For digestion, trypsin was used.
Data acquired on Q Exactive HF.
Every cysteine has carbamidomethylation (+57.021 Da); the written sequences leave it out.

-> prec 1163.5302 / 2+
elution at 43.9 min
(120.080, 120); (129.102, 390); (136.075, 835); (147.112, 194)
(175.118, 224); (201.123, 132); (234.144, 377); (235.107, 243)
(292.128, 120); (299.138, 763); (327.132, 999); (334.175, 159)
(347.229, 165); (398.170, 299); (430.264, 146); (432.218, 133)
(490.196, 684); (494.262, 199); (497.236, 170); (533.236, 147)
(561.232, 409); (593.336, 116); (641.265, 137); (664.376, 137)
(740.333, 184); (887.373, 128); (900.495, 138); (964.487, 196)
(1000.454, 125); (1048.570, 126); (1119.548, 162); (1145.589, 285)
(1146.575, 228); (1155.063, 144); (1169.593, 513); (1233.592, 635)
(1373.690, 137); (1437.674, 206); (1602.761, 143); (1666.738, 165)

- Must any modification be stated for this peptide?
  Yes. Modification list: oxidation on M17.

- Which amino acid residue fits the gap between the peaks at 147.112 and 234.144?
  Subtraction gives 87.032, which matches the residue mass of serine (S) (87.032).

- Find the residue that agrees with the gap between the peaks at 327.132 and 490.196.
  The separation is 163.064, consistent with tyrosine (Y) at residue mass 163.063.

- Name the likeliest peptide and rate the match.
  YYYAVNDGFPGDHYAVM[Oxidation]ISK
Estimated probability: 0.99

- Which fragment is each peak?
  immonium F 120.080
y1-H2O 129.102
immonium Y 136.075
y1 147.112
int(IS) 201.123
y2 234.144
int(YA) 235.107
a2 299.138
b2 327.132
int(YAV) 334.175
y3 347.229
int(YYA) 398.170
y4-CH4SO 430.264
b3 490.196
y4 494.262
int(YYAV) 497.236
a4 533.236
b4 561.232
y5 593.336
int(PGDHYA) 641.265
y6 664.376
y8-CH4SO 900.495
y8 964.487
y18 2+ 1000.454
y11-CH4SO 1169.593
y11 1233.592
y13 1437.674
y15 1666.738

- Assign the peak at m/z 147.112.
  You are looking at y1 at m/z 147.112, which corresponds to the last residue (K), charge 1+.